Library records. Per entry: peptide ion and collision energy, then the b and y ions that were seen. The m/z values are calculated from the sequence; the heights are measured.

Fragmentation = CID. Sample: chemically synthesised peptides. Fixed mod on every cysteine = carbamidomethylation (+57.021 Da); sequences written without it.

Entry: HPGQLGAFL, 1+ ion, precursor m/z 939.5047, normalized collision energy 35
	808.410[301] "b8+"
	802.446[1000] "y8+"
	705.393[607] "y7+"
	661.342[125] "b7+"
	648.372[91] "y6+"
	590.305[30] "b6+"
	533.283[44] "b5+"
	520.313[153] "y5+"
	420.199[13] "b4+"
	407.229[23] "y4+"
	350.207[2] "y3+"
	292.140[2] "b3+"
	279.170[18] "y2+"

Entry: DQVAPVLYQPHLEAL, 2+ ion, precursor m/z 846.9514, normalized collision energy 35
	1490.764[4] "b13+"
	1449.810[36] "y13+"
	1361.721[11] "b12+"
	1350.742[192] "y12+"
	1279.704[1000] "y11+"
	1248.637[11] "b11+"
	1182.652[26] "y10+"
	1111.578[7] "b10+"
	1083.583[191] "y9+"
	1014.525[221] "b9+"
	970.499[288] "y8+"
	886.467[207] "b8+"
	807.436[259] "y7+"
	789.438[113] "y14++"
	781.404[236] "b14++"
	745.886[56] "b13++"
	725.409[86] "y13++"
	723.404[153] "b7+"
	681.364[23] "b12++"
	679.377[352] "y6+"
	675.874[134] "y12++"
	640.356[147] "y11++"
	610.320[89] "b6+"
	582.325[34] "y5+"
	542.295[5] "y9++"
	511.251[14] "b5+"
	445.266[11] "y4+"
	414.198[241] "b4+"
	404.222[1] "y7++"
	343.161[192] "b3+"
	332.182[3] "y3+"
	244.093[58] "b2+"

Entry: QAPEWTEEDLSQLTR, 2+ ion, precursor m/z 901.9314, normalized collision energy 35
	1674.797[1] "y14+"
	1628.744[9] "b14+"
	1603.760[100] "y13+"
	1527.696[10] "b13+"
	1506.707[8] "y12+"
	1414.612[10] "b12+"
	1377.664[76] "y11+"
	1286.554[13] "b11+"
	1199.521[26] "b10+"
	1191.585[247] "y10+"
	1090.537[166] "y9+"
	1086.438[17] "b9+"
	971.411[12] "b8+"
	961.495[129] "y8+"
	842.368[16] "b7+"
	837.902[26] "y14++"
	832.452[109] "y7+"
	802.384[1000] "y13++"
	753.857[2] "y12++"
	717.425[98] "y6+"
	713.325[14] "b6+"
	689.336[35] "y11++"
	612.278[18] "b5+"
	604.341[174] "y5+"
	596.296[14] "y10++"
	545.772[1] "y9++"
	517.309[64] "y4+"
	481.251[1] "y8++"
	426.198[5] "b4+"
	389.251[48] "y3+"
	297.156[2] "b3+"
	276.167[21] "y2+"

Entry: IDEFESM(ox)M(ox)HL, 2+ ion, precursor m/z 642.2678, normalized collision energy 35
	1170.444[157] "y9+"
	1152.434[26] "b9+"
	1055.417[387] "y8+"
	1015.375[34] "b8+"
	926.375[805] "y7+"
	868.339[60] "b7+"
	779.306[1000] "y6+"
	721.304[42] "b6+"
	650.264[833] "y5+"
	634.272[253] "b5+"
	576.720[224] "b9++"
	563.232[275] "y4+"
	528.212[362] "y8++"
	505.229[280] "b4+"
	463.691[54] "y7++"
	416.196[220] "y3+"
	390.157[74] "y6++"
	358.161[330] "b3+"
	325.635[4] "y5++"
	269.161[52] "y2+"
	229.118[277] "b2+"

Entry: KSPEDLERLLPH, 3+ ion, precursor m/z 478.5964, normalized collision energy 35
	1181.652[1] "b10+"
	1121.595[3] "y9+"
	1068.568[1] "b9+"
	992.552[18] "y8+"
	955.484[1] "b8+"
	877.525[13] "y7+"
	799.383[9] "b7+"
	764.441[17] "y6+"
	670.341[8] "b6+"
	653.344[697] "y11++"
	639.856[251] "b11++"
	635.399[37] "y5+"
	609.828[1000] "y10++"
	591.330[224] "b10++"
	561.301[43] "y9++"
	557.257[102] "b5+"
	534.788[31] "b9++"
	496.780[53] "y8++"
	479.298[1] "y4+"
	478.246[1] "b8++"
	442.230[15] "b4+"
	439.266[567] "y7++"
	400.195[8] "b7++"
	366.214[21] "y3+"
	318.203[47] "y5++"
	313.187[3] "b3+"
	279.132[4] "b5++"
	253.130[339] "y2+"
	240.152[4] "y4++"
	216.134[50] "b2+"
	157.097[11] "b3++"
	156.077[89] "y1+"

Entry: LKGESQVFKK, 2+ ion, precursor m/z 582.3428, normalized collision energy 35
	1050.594[9] "y9+"
	1017.573[192] "b9+"
	922.499[1000] "y8+"
	889.478[139] "b8+"
	865.478[49] "y7+"
	742.409[96] "b7+"
	736.435[160] "y6+"
	649.403[26] "y5+"
	643.341[20] "b6+"
	525.801[395] "y9++"
	521.345[54] "y4+"
	515.282[12] "b5+"
	509.290[20] "b9++"
	461.753[84] "y8++"
	445.243[6] "b8++"
	433.243[2] "y7++"
	428.250[32] "b4+"
	422.276[65] "y3+"
	371.708[2] "b7++"
	368.721[4] "y6++"
	325.205[12] "y5++"
	299.208[10] "b3+"
	275.208[31] "y2+"
	258.145[4] "b5++"
	242.186[105] "b2+"

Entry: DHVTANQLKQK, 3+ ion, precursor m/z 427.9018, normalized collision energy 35
	1007.527[13] "b9+"
	930.537[1] "y8+"
	879.432[16] "b8+"
	829.489[17] "y7+"
	766.348[41] "b7+"
	758.452[17] "y6+"
	644.409[19] "y5+"
	638.289[36] "b6+"
	583.836[4] "y10++"
	568.296[98] "b10++"
	524.246[40] "b5+"
	516.350[155] "y4+"
	515.306[1000] "y9++"
	504.267[14] "b9++"
	465.772[587] "y8++"
	453.209[36] "b4+"
	440.220[5] "b8++"
	415.248[69] "y7++"
	403.266[91] "y3+"
	383.678[94] "b7++"
	379.730[29] "y6++"
	352.162[162] "b3+"
	322.708[15] "y5++"
	319.648[27] "b6++"
	275.171[44] "y2+"
	253.093[439] "b2+"
	227.108[5] "b4++"
	202.137[4] "y3++"
	147.113[32] "y1+"
	138.089[3] "y2++"
	127.050[1] "b2++"

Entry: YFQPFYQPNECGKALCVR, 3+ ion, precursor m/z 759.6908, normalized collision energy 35
	1431.683[13] "y12+"
	1303.625[29] "y11+"
	1206.572[16] "y10+"
	1185.536[29] "b9+"
	1092.529[33] "y9+"
	1057.501[52] "y17++"
	1051.977[39] "b17++"
	1002.443[22] "b16++"
	974.441[109] "b7+"
	846.382[192] "b6+"
	797.877[123] "y13++"
	746.434[32] "y6+"
	716.345[489] "y12++"
	683.319[95] "b5+"
	652.316[1000] "y11++"
	618.339[49] "y5+"
	547.302[78] "y4+"
	536.250[64] "b4+"
	482.247[118] "y8++"
	439.198[616] "b3+"
	434.218[21] "y3+"
	311.139[300] "b2+"
	309.673[13] "y5++"
	274.187[22] "y2+"
	274.155[22] "y4++"

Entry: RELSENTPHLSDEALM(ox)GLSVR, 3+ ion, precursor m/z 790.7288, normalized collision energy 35
	1692.819[3] "b15+"
	1579.735[4] "b14+"
	1540.779[23] "y14+"
	1443.726[37] "y13+"
	1379.655[16] "b12+"
	1306.667[241] "y12+"
	1264.628[9] "b11+"
	1193.583[689] "y11+"
	1177.596[39] "b10+"
	1107.539[151] "y20++"
	1106.551[247] "y10+"
	1098.534[126] "b20++"
	1064.512[194] "b9+"
	1049.000[72] "b19++"
	1043.018[93] "y19++"
	991.524[362] "y9+"
	986.476[33] "y18++"
	948.941[81] "b17++"
	942.960[24] "y17++"
	927.453[135] "b8+"
	920.431[290] "b16++"
	878.438[83] "y16++"
	862.482[253] "y8+"
	846.913[406] "b15++"
	830.400[678] "b7+"
	821.417[60] "y15++"
	770.893[513] "y14++"
	754.852[690] "b13++"
	729.353[189] "b6+"
	722.367[70] "y13++"
	690.331[615] "b12++"
	678.360[251] "y6+"
	653.837[23] "y12++"
	632.818[223] "b11++"
	615.310[217] "b5+"
	597.295[15] "y11++"
	589.302[406] "b10++"
	532.760[1000] "b9++"
	531.325[307] "y5+"
	496.266[25] "y9++"
	486.267[49] "b4+"
	474.303[68] "y4+"
	464.230[15] "b8++"
	415.704[55] "b7++"
	399.235[60] "b3+"
	396.226[7] "y7++"
	365.180[12] "b6++"
	361.219[186] "y3+"
	308.158[4] "b5++"
	286.151[26] "b2+"
	274.187[21] "y2+"
	266.166[5] "y5++"

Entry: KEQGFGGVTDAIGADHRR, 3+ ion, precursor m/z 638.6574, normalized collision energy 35
	1471.740[3] "y14+"
	1446.686[63] "b15+"
	1331.659[4] "b14+"
	1324.672[2] "y13+"
	1267.650[5] "y12+"
	1210.629[3] "y11+"
	1203.600[15] "b12+"
	1111.560[10] "y10+"
	1090.516[29] "b11+"
	1019.479[131] "b10+"
	1010.513[12] "y9+"
	904.452[35] "b9+"
	895.486[84] "y8+"
	893.435[1000] "y17++"
	870.427[210] "b17++"
	828.914[565] "y16++"
	824.449[111] "y7+"
	803.405[93] "b8+"
	792.376[75] "b16++"
	764.884[416] "y15++"
	736.374[168] "y14++"
	711.365[38] "y6+"
	704.336[87] "b7+"
	666.333[13] "b14++"
	662.839[270] "y13++"
	647.315[29] "b6+"
	634.329[9] "y12++"
	605.818[123] "y11++"
	602.304[246] "b12++"
	590.293[145] "b5+"
	583.306[75] "y4+"
	556.284[128] "y10++"
	545.762[325] "b11++"
	510.243[84] "b10++"
	505.760[73] "y9++"
	468.279[143] "y3+"
	448.246[220] "y8++"
	443.225[17] "b4+"
	402.206[31] "b8++"
	386.203[29] "b3+"
	356.186[38] "y6++"
	331.220[11] "y2+"
	324.161[25] "b6++"
	292.157[49] "y4++"
	258.145[69] "b2+"
	234.643[202] "y3++"
	222.116[29] "b4++"

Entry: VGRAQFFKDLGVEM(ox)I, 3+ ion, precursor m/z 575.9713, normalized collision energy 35
	1219.658[1] "b11+"
	1214.613[1] "y10+"
	1162.637[1] "b10+"
	1067.544[5] "y9+"
	1049.553[3] "b9+"
	934.526[9] "b8+"
	920.476[34] "y8+"
	813.919[9] "y14++"
	806.431[89] "b7+"
	797.906[1000] "b14++"
	792.381[37] "y7+"
	785.408[3] "y13++"
	724.388[801] "b13++"
	707.358[8] "y12++"
	677.354[17] "y6+"
	671.839[4] "y11++"
	659.867[911] "b12++"
	610.333[100] "b11++"
	607.810[6] "y10++"
	581.822[117] "b10++"
	564.270[88] "y5+"
	534.276[16] "y9++"
	525.280[43] "b9++"
	512.294[42] "b5+"
	507.248[24] "y4+"
	467.767[85] "b8++"
	460.742[14] "y8++"
	408.180[170] "y3+"
	403.719[31] "b7++"
	384.235[5] "b4+"
	330.185[8] "b6++"
	313.198[8] "b3+"
	279.137[189] "y2+"
	256.651[2] "b5++"

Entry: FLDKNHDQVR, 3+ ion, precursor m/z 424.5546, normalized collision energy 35
	1011.497[1] "y8+"
	998.469[1] "b8+"
	870.410[1] "b7+"
	768.375[25] "y6+"
	755.383[9] "b6+"
	654.332[21] "y5+"
	618.325[8] "b5+"
	562.794[329] "y9++"
	549.272[36] "b9++"
	517.273[90] "y4+"
	506.252[1000] "y8++"
	504.282[23] "b4+"
	499.738[16] "b8++"
	448.738[141] "y7++"
	435.709[73] "b7++"
	402.246[135] "y3+"
	384.691[56] "y6++"
	378.195[50] "b6++"
	376.187[42] "b3+"
	327.670[72] "y5++"
	274.187[20] "y2+"
	261.160[82] "b2+"
	259.140[7] "y4++"
	175.119[24] "y1+"

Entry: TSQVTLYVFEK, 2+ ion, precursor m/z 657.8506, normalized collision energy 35
	1213.646[4] "y10+"
	1168.589[39] "b10+"
	1126.614[135] "y9+"
	1039.546[36] "b9+"
	998.556[452] "y8+"
	899.487[1000] "y7+"
	892.477[123] "b8+"
	798.440[305] "y6+"
	793.409[94] "b7+"
	685.356[521] "y5+"
	630.346[168] "b6+"
	607.327[49] "y10++"
	563.811[450] "y9++"
	522.292[231] "y4+"
	517.262[67] "b5+"
	450.247[12] "y7++"
	423.224[233] "y3+"
	416.214[239] "b4+"
	343.181[2] "y5++"
	317.146[86] "b3+"
	276.155[30] "y2+"
	189.087[8] "b2+"